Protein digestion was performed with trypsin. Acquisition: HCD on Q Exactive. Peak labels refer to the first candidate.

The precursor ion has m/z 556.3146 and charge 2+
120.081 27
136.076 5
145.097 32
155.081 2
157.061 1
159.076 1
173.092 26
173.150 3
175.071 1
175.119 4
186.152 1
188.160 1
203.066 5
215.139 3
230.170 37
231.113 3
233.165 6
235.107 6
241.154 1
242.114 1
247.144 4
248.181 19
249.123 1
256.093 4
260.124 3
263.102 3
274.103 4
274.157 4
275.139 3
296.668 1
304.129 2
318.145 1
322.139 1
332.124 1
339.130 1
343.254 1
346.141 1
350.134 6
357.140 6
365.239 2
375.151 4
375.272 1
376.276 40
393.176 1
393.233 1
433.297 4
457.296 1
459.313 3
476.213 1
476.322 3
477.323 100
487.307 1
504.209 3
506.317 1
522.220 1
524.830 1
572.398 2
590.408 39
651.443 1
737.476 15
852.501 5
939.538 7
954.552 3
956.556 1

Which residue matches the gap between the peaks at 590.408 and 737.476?
Measured gap 147.068 versus residue mass 147.068: a match to phenylalanine (F).

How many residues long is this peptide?
A total of 8 residues.

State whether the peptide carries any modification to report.
Yes, it has a TMT 6/10/11-plex tag on K8.

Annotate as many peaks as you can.
y1 376.276 | y2 477.323 | y3 590.408 | y4 737.476 | y5 852.501 | y6 939.538 | b2 173.092 | b3 260.124 | b4 375.151 | b5 522.220 | y2-18 459.313 | y3-18 572.398 | b2-18 155.081 | b3-18 242.114 | b4-18 357.140 | b5-18 504.209 | a2 145.097 | internal-AS 159.076 | internal-SD-28 175.071 | internal-SD 203.066 | internal-IT 215.139 | internal-DF-28 235.107 | internal-ASD-18 256.093 | internal-DF 263.102 | internal-ASD 274.103 | internal-SDF-18 332.124 | internal-SDF 350.134 | imm. F 120.081 | tag ion 230.170

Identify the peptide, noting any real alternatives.
TASDFITK[TMT6plex] (prob. 99%)